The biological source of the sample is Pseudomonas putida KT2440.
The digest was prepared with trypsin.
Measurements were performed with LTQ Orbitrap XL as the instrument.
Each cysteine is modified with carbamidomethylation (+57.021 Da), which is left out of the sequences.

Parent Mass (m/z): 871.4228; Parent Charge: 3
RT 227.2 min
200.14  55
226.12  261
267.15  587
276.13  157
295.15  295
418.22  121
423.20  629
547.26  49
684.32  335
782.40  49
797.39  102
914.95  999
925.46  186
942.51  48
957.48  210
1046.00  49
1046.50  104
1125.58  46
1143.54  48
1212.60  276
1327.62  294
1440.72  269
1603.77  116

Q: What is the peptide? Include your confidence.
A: {"FFQVFDPQYLDSSIQIHEGWR": "99%"}

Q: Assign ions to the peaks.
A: PQ internal (226.12); a2 (267.15); FQ internal (276.13); b2 (295.15); y3 (418.22); b3 (423.20); y4 (547.26); y5 (684.32); y6 (797.39); y15 2+ (914.95); y7 (925.46); y17 2+ (1046.00); y17 2+ 13C (1046.50); y9 (1125.58); y10 (1212.60); y11 (1327.62); y12 (1440.72); y13 (1603.77)